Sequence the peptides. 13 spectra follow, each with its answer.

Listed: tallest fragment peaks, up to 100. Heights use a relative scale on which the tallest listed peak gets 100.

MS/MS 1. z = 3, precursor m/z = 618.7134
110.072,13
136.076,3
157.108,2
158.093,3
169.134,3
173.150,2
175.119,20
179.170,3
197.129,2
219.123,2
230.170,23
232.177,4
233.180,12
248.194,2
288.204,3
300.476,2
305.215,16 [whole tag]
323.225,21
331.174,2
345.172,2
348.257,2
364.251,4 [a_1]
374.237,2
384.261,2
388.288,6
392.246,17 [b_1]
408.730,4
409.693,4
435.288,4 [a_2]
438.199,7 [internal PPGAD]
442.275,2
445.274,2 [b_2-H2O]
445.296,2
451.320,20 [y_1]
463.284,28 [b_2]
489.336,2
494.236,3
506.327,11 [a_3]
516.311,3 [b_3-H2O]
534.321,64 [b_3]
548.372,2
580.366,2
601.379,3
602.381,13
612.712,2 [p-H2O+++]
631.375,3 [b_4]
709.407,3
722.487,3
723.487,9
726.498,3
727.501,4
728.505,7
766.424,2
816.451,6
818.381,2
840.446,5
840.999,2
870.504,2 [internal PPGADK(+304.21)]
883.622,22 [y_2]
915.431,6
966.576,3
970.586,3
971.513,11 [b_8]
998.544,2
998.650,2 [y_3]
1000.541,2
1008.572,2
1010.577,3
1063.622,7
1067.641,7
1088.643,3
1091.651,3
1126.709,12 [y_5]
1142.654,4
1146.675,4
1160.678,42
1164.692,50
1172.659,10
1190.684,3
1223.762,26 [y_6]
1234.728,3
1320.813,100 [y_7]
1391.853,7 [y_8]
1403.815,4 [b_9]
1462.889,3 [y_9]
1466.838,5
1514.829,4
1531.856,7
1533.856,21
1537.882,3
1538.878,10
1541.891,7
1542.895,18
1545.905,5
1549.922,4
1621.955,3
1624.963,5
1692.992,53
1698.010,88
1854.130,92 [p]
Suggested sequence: (+304.21)-SAAPPGADK(+304.21)K(+304.21), probability 0.99
Mods: a TMTpro tag on the N-terminus, a TMTpro tag on K9 and a TMTpro tag on K10

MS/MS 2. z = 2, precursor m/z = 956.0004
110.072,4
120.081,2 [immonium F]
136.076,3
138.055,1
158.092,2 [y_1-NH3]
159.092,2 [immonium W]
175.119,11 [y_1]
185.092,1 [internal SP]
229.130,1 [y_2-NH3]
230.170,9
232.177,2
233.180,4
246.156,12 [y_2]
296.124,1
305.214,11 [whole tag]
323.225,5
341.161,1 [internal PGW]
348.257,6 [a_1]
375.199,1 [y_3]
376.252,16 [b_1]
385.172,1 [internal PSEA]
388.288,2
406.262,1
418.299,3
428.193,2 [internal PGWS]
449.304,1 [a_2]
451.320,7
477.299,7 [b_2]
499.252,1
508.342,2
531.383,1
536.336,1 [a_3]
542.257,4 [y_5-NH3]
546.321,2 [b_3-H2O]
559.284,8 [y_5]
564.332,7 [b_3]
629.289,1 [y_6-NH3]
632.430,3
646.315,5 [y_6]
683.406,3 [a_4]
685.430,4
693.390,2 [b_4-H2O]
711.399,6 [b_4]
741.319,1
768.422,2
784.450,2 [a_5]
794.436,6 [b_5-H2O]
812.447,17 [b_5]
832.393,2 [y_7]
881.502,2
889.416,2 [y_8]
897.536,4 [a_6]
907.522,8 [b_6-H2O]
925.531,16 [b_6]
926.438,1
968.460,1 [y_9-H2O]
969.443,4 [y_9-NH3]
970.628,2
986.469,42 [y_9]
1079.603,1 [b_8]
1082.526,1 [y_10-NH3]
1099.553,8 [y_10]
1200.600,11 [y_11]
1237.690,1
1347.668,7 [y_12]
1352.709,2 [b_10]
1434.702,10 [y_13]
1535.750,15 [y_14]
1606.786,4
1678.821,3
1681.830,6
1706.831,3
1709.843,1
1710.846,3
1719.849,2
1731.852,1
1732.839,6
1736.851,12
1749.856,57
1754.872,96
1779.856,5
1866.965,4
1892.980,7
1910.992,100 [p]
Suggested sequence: (+304.21)-ATSFTLPGWSPSEAR, probability 0.99
Mods: a TMTpro tag on the N-terminus

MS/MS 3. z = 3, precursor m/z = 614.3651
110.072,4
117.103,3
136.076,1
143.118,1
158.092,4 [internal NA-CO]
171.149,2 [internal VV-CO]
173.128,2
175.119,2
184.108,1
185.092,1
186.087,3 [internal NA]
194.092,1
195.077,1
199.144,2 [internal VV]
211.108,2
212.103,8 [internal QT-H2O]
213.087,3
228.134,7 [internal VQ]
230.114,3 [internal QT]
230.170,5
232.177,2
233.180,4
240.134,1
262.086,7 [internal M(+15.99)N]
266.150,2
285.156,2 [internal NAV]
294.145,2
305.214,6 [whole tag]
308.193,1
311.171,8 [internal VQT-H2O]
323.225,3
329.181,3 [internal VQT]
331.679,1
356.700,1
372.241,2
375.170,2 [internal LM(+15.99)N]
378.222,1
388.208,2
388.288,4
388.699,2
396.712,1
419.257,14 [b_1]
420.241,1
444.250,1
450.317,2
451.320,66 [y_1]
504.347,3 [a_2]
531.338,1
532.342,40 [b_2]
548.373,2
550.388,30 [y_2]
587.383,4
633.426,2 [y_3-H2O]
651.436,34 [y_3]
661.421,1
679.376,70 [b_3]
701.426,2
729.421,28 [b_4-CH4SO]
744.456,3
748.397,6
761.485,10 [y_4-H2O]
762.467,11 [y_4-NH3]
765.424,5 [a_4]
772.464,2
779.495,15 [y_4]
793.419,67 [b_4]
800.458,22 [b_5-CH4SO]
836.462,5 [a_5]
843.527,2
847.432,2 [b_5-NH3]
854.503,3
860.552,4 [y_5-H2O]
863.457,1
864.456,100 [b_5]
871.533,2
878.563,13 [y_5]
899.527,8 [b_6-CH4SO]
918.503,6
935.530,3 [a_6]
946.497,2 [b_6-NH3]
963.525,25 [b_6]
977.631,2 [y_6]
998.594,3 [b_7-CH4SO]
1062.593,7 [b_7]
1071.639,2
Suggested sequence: (+304.21)-NLM(+15.99)NAVVQTVK(+304.21), probability 0.99
Mods: a TMTpro tag on the N-terminus, oxidation on M3 and a TMTpro tag on K11

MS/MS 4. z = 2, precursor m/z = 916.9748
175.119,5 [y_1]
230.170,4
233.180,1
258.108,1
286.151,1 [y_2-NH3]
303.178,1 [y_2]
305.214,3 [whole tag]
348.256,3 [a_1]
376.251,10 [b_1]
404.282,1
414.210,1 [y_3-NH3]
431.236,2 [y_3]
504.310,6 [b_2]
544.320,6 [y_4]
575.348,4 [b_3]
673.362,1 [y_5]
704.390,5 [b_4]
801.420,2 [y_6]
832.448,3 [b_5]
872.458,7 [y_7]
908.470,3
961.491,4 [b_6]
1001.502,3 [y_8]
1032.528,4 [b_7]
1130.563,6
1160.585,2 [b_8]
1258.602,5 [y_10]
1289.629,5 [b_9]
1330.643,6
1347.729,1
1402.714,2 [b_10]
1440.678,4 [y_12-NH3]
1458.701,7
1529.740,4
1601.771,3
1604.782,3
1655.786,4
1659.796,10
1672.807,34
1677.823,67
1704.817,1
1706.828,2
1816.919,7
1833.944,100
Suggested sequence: (+304.21)-AQAEQEAQELQQR, probability 0.99
Mods: a TMTpro tag on the N-terminus

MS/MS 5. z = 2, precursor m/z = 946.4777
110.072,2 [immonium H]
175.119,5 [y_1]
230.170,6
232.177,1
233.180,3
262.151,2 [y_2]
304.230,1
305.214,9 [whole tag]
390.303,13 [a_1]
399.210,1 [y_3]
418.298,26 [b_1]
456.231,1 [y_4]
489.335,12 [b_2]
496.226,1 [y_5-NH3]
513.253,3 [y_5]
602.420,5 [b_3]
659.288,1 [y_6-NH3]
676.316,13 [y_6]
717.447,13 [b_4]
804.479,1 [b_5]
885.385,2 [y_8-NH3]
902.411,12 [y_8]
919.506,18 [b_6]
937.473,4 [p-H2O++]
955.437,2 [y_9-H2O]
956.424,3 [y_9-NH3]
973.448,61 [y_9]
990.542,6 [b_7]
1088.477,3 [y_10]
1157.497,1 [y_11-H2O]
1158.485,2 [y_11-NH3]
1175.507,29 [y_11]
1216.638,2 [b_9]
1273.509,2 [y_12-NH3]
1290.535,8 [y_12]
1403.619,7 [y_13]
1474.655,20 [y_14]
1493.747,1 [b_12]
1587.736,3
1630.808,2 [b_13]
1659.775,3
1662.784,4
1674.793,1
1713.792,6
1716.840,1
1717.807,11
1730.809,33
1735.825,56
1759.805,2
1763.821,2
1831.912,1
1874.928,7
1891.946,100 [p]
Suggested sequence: (+304.21)-IALDSDAPEYGGHSR, probability 0.99
Mods: a TMTpro tag on the N-terminus

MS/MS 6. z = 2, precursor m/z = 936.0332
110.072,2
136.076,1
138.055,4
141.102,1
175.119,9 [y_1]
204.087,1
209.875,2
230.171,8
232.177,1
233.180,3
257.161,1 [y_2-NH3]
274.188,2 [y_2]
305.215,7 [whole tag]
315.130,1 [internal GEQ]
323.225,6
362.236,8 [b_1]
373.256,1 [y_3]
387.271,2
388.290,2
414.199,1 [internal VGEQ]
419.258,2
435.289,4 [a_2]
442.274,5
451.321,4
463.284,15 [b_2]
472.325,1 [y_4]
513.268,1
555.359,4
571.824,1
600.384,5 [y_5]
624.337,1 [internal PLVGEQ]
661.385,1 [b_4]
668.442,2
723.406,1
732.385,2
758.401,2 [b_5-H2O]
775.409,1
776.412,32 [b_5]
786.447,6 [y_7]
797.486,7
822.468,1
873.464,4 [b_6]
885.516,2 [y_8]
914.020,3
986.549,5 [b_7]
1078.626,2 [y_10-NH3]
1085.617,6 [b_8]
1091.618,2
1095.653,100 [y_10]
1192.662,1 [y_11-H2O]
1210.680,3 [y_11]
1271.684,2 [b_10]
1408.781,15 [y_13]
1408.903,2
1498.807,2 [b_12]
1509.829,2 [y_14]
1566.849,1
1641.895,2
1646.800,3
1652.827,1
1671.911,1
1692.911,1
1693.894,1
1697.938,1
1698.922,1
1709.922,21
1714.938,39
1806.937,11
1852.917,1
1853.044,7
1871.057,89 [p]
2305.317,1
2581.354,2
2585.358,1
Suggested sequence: (+304.21)-GTPTDPLVGEQVVVR, probability 0.99
Mods: a TMTpro tag on the N-terminus

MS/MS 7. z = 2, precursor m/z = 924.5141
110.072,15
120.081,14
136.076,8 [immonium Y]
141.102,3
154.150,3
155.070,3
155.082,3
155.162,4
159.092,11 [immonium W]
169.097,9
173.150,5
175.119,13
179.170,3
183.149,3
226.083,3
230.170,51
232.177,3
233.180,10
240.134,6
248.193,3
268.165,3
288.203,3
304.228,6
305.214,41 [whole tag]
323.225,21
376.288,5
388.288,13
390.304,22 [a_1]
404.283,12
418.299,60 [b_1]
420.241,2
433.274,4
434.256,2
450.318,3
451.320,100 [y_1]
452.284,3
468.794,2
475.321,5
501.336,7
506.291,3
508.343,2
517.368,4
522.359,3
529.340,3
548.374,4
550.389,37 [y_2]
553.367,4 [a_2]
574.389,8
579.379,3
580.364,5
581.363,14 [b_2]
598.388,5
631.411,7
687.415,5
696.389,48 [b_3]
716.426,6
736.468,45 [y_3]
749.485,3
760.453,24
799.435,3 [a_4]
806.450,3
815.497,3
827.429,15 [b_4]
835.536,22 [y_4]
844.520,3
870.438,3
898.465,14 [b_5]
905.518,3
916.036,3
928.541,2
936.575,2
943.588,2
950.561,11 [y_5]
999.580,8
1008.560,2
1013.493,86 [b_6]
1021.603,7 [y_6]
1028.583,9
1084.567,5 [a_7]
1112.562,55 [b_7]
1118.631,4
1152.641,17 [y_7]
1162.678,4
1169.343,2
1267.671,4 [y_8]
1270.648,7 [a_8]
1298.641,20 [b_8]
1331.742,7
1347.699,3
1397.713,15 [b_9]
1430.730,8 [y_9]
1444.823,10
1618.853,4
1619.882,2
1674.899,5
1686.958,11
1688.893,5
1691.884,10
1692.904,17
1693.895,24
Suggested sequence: (+304.21)-LYDMADVWVK(+304.21), probability 0.99
Mods: a TMTpro tag on the N-terminus and a TMTpro tag on K10

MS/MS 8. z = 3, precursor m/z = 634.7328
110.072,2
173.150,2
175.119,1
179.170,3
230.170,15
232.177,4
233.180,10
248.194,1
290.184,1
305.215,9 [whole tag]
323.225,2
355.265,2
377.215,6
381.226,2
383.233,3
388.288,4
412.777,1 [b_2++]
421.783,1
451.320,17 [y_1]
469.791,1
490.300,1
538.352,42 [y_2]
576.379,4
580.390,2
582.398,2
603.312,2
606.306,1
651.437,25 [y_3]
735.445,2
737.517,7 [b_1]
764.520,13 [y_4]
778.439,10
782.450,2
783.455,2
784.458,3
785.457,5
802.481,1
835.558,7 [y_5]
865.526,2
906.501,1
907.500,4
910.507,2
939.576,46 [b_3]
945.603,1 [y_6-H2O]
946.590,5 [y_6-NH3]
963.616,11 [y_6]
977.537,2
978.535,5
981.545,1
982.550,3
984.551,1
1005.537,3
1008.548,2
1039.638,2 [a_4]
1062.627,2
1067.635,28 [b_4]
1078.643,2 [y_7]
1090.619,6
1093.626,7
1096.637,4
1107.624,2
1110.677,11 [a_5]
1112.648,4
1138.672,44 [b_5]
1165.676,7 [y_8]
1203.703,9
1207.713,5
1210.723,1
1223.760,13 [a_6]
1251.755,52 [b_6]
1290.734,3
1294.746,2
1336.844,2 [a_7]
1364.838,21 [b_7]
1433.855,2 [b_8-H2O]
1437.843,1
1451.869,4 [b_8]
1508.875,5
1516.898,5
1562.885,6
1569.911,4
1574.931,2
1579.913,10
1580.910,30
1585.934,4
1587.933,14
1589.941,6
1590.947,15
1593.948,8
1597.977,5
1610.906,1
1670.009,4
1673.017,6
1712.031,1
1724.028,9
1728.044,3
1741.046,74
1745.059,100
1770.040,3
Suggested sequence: (+304.21)-K(+304.21)SDQALISK(+304.21), probability 0.99
Mods: a TMTpro tag on the N-terminus, a TMTpro tag on K1 and a TMTpro tag on K9

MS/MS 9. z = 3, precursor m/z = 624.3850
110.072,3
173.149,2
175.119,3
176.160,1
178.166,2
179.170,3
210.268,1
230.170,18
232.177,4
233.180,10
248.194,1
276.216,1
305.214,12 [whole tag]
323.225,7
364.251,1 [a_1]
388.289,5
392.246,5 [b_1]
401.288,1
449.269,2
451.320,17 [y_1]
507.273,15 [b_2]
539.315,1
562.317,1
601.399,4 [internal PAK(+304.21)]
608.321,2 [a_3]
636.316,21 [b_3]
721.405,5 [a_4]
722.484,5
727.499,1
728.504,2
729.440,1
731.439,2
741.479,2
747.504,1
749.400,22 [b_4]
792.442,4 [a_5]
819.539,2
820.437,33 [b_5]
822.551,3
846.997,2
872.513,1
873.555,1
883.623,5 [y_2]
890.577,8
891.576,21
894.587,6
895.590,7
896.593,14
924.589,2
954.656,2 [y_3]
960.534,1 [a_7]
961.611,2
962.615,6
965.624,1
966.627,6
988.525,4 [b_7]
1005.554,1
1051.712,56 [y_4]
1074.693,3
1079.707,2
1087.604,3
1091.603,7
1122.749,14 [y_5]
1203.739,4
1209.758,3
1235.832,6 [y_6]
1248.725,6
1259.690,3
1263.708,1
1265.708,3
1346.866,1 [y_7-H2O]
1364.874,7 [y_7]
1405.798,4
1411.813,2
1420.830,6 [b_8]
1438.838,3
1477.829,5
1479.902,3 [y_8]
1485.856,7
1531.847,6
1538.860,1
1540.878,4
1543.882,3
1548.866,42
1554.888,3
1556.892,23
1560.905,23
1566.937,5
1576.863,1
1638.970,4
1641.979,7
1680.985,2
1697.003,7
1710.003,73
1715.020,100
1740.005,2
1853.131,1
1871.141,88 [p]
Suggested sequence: (+304.21)-SDELAPAK(+304.21)K(+304.21), probability 0.99
Mods: a TMTpro tag on the N-terminus, a TMTpro tag on K8 and a TMTpro tag on K9

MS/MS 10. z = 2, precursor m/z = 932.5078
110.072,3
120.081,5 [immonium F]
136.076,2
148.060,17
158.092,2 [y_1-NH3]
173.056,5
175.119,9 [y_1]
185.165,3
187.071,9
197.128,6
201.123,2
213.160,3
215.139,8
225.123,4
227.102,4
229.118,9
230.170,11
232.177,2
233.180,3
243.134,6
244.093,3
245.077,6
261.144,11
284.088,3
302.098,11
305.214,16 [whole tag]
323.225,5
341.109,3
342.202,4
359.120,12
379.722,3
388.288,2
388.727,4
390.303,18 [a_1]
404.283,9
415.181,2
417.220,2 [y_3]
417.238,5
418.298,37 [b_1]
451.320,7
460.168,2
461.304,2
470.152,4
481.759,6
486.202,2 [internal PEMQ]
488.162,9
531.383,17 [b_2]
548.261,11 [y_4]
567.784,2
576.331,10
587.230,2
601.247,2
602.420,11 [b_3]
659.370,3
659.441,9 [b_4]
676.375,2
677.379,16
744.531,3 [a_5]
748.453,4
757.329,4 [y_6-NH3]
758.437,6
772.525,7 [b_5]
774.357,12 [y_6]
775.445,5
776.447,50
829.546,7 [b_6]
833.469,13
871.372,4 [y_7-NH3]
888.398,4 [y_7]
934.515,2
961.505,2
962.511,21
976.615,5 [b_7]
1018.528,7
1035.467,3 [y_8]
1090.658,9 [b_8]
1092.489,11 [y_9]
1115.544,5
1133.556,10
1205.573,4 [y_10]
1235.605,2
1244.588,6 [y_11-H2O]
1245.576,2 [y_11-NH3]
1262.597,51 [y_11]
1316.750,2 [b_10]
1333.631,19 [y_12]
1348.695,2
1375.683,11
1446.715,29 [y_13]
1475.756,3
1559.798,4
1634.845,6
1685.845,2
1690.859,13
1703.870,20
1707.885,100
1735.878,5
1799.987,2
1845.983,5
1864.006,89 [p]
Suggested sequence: (+304.21)-ILAGLGFNPEMQNR, probability 0.99
Mods: a TMTpro tag on the N-terminus

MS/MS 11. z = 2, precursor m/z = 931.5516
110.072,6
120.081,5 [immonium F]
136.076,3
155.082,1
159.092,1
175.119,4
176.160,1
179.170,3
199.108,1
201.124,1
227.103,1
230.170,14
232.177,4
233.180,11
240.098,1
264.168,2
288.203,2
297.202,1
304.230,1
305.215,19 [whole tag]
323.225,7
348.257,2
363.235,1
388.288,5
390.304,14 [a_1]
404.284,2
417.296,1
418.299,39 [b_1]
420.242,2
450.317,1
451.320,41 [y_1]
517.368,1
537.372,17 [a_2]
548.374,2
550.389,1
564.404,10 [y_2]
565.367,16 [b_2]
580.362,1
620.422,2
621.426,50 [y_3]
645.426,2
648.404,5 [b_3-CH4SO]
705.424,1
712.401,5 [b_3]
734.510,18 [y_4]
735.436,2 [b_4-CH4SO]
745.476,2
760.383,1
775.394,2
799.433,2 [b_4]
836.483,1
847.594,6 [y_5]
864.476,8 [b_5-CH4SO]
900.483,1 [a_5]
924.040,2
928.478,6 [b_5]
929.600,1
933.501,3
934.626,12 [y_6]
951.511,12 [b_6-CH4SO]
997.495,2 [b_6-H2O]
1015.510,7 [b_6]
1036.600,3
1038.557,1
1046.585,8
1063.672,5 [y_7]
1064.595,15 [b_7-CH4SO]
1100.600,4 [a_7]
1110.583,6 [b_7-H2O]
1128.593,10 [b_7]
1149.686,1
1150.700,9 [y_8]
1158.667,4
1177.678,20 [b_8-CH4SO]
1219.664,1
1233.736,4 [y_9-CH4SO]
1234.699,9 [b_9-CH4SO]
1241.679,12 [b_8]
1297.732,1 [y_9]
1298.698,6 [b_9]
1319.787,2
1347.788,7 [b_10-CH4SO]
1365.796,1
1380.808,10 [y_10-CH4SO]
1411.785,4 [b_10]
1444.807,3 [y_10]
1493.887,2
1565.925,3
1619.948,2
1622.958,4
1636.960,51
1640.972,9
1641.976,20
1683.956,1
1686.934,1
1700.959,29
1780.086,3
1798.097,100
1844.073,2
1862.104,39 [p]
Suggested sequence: (+304.21)-LFM(+15.99)SESLIGLK(+304.21), probability 0.99
Mods: a TMTpro tag on the N-terminus, oxidation on M3 and a TMTpro tag on K11

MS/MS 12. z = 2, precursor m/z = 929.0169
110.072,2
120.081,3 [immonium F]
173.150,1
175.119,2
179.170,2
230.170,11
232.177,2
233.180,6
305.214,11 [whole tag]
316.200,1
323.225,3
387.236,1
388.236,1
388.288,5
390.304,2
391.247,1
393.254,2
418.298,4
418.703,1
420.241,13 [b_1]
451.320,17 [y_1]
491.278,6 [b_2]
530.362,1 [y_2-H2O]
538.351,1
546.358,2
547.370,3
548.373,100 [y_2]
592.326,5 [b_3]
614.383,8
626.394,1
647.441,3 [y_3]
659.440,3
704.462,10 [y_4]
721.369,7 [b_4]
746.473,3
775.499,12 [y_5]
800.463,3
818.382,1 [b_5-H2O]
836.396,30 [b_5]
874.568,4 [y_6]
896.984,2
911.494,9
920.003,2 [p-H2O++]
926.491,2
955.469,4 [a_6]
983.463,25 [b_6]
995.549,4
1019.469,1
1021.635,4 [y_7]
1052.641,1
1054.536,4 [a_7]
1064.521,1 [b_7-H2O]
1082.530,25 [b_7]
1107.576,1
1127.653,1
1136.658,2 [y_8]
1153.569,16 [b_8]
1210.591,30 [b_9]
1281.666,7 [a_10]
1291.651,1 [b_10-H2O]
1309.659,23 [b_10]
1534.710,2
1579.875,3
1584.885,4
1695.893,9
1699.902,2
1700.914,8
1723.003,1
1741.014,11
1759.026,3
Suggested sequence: (+304.21)-DATEDFVAGVPK(+304.21), probability 0.99
Mods: a TMTpro tag on the N-terminus and a TMTpro tag on K12

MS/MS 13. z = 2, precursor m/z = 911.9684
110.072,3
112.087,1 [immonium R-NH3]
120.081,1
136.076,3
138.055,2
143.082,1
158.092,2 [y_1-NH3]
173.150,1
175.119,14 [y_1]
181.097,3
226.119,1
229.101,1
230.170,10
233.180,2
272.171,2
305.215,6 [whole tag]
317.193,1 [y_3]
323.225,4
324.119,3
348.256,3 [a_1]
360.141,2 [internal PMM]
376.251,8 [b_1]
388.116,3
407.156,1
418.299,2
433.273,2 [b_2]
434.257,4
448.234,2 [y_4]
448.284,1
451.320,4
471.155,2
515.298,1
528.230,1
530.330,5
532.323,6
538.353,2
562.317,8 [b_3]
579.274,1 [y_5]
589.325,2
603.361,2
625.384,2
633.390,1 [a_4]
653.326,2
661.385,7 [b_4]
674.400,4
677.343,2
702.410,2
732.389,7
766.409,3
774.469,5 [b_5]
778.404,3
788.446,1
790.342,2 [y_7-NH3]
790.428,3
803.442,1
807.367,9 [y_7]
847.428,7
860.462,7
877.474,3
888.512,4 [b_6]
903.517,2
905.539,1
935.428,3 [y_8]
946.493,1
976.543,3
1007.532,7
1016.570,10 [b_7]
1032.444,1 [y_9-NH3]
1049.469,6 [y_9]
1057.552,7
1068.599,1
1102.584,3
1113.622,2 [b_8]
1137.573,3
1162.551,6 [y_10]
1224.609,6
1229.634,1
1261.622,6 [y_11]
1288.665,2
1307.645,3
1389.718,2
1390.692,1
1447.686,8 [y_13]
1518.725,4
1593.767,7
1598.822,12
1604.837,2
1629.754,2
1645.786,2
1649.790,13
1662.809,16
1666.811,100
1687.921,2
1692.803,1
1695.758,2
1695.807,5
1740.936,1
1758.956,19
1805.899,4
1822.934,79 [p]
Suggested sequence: (+304.21)-AGEVLNQPMMMAAR, probability 0.99
Mods: a TMTpro tag on the N-terminus

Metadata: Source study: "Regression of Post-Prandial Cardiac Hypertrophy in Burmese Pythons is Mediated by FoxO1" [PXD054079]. Species: Python bivittatus. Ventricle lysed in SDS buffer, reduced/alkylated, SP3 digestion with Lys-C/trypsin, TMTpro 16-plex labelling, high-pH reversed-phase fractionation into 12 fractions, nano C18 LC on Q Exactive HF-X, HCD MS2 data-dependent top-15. The proteins were cleaved with trypsin. Source instrument: Q Exactive HF-X. Fragment m/z values are singly charged equivalents where a charge could be assigned, and as recorded otherwise.